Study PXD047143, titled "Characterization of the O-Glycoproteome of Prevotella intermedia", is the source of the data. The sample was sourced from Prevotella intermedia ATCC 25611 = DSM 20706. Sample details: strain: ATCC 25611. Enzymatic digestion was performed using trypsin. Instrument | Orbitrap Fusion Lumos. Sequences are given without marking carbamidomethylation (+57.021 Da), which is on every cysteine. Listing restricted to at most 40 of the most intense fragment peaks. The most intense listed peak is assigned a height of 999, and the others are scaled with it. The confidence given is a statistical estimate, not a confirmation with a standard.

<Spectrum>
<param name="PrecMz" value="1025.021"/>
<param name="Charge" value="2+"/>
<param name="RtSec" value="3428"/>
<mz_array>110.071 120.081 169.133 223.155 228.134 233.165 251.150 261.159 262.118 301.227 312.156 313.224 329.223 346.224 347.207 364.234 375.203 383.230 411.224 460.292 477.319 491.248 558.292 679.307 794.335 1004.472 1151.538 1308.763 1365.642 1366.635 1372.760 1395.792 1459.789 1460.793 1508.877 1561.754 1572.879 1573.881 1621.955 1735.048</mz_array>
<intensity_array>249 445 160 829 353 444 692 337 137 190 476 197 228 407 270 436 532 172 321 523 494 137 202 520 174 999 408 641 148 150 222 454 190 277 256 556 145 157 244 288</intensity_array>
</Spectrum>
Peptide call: FLGGIPVDVFPIDGMTENK
ID confidence: almost certain
Mods: none
Calculated mass: 2048.0289 Da
Share of listed intensity explained: 46%
Residues the ladder does not order: F1-L2, P6-V7, D8-V9, P11-I12, G14-M15, T16-K19
Fragment ions: {"Imm-F": 120.081, "internal LGG": 228.134, "a2": 233.165, "b2": 261.159, "internal PVD": 312.156, "a4": 347.207, "b4": 375.203, "internal PVDV": 411.224, "y4": 491.248, "internal PVDVF": 558.292, "y6": 679.307, "y7": 794.335, "y9": 1004.472, "y10": 1151.538, "y12": 1365.642, "y12+i": 1366.635, "y14": 1561.754}
Probably mixed in: HIILLSPSNLLM(ox)ALQLTR, charge 2, m/z 1025.10; its peaks: b2 251.150, b3 364.234, b4 477.319, y12 1372.760, y13 1459.789, y14 1572.879